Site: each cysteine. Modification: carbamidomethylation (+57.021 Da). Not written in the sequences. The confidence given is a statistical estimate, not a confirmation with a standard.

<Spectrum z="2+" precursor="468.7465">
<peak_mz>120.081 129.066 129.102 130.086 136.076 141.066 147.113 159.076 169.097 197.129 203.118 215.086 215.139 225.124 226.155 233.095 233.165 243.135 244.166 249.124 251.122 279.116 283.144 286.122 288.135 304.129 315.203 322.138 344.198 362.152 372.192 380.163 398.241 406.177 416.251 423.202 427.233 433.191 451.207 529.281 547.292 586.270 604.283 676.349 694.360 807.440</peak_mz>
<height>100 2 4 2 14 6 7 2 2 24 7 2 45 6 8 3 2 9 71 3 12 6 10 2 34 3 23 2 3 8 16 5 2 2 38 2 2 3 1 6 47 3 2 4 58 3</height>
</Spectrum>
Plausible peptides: {"ELFMTAPK": "99%"}
Mods: none; Formula: C43H69N9O12S; Matched intensity: 80%; Precursor neutral mass: 935.478 Da; Order taken from the database: none
Interpreted peaks: 120.08 immonium F; 129.10 y1-H2O; 130.09 y1-NH3; 147.11 y1; 169.10 internal AP; 215.09 internal MT-H2O; 215.14 a2; 225.12 b2-H2O; 226.16 y2-H2O; 233.10 internal MT; 243.14 b2; 244.17 y2; 251.12 internal FM-CO; 279.12 internal FM; 315.20 y3; 362.15 internal FMT-H2O; 372.19 b3-H2O; 380.16 internal FMT; 398.24 y4-H2O; 416.25 y4; 529.28 y5-H2O; 547.29 y5; 604.28 b5-H2O; 676.35 y6-H2O; 694.36 y6; 807.44 y7

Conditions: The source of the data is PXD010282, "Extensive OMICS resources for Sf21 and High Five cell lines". The study covers Spodoptera frugiperda and Trichoplusia ni. The proteins were cleaved with trypsin. Fragments with a clear isotope pattern were recalculated as singly charged ions.